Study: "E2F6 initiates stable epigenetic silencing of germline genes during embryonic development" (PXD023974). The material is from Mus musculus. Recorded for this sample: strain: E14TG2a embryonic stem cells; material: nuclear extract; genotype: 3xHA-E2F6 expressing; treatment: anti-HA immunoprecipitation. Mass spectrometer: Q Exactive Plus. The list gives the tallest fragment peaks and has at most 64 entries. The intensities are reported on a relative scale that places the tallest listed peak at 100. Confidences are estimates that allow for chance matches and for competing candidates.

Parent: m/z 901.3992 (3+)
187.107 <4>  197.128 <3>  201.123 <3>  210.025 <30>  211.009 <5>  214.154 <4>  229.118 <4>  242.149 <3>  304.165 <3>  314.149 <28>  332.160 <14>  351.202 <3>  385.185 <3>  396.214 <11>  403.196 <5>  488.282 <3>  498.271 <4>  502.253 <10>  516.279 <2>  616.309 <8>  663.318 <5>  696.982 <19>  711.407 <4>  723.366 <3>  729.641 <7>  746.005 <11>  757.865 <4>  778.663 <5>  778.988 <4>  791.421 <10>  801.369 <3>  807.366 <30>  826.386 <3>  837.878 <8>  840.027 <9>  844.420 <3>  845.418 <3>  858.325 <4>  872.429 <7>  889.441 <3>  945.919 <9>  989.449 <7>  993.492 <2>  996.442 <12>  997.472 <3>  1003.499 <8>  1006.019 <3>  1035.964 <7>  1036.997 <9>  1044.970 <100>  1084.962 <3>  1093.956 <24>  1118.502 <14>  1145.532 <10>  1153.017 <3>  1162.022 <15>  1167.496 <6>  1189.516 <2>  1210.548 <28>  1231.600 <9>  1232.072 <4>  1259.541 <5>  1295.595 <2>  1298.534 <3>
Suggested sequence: ALPSFPTSEC[Carbamidomethyl]VS[Phospho]DVEPDTREMVR
Estimated confidence: 95%
Elemental formula: C110H177N30O43PS2 | Theoretical neutral mass: 2701.1765 Da | Matched intensity: 62% | From protein: ATP-dependent RNA helicase DDX54 (Ddx54, Q8K4L0) | Protein positions: 63-85 | Taxon: Mus musculus
Identified fragments: {"internal-VE-CO": 201.123, "internal-VE": 229.118, "internal-PSF-H2O": 314.149, "internal-PSF": 332.160, "b4-H2O": 351.202, "y6(2+)": 396.214, "a5": 488.282, "b5-H2O": 498.271, "y8(2+)": 502.253, "b5": 516.279, "y10(2+)": 616.309, "y13-H3PO4(2+)": 757.865, "y6": 791.421, "y14-H3PO4(2+)": 837.878, "y21(3+)": 840.027, "y16-H3PO4(2+)": 945.919, "y17-H3PO4(2+)": 996.442, "y8": 1003.499, "b19-H3PO4(2+)": 1035.964, "y18-H3PO4(2+)": 1044.970, "b19(2+)": 1084.962, "y18(2+)": 1093.956, "y19-H3PO4(2+)": 1118.502, "y20-H3PO4(2+)": 1162.022, "y19(2+)": 1167.496, "y21-H3PO4(2+)": 1210.548, "y10": 1231.600, "y21(2+)": 1259.541}